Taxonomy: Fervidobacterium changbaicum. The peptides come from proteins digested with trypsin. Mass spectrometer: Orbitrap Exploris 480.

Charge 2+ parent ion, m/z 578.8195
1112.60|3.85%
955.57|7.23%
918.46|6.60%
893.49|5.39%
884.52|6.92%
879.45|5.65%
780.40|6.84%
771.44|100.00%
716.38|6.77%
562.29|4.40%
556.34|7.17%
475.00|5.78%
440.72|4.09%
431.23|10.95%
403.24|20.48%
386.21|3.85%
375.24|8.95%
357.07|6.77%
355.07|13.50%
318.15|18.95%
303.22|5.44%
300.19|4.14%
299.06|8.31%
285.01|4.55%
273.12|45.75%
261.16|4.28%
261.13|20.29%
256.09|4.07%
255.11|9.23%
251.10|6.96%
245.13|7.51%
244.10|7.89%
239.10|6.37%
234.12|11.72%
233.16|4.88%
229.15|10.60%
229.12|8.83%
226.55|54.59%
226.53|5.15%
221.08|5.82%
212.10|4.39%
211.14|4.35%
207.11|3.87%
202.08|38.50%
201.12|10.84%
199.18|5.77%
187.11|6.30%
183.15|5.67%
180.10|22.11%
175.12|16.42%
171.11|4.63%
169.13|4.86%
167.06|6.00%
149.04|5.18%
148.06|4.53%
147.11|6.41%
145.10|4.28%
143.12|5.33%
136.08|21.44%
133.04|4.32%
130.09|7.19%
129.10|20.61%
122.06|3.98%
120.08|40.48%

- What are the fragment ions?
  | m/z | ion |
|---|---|
| 175.12 | y1 +R |
| 375.24 | y3 +IS |
| 771.44 | y7 |
| 884.52 | y8 +I |
| 202.08 | b2 +NS |
| 273.12 | b3 +A |
| 255.11 | b3-H2O |
| 256.09 | b3-NH3 |
| 245.13 | a3 |

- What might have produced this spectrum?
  {"NSAIPLADISR": "99%"}

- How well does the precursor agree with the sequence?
  Calculation gives m/z 578.8197, hence an error of -0.3 ppm.

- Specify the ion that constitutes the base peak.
  The signal at m/z 771.44 is annotated y7: the last 7 residues (PLADISR), charge 1+.

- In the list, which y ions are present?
  y1, y3, y7 and y8.

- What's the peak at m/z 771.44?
  m/z 771.44 is due to y7, that is, the last 7 residues (PLADISR), charge 1+.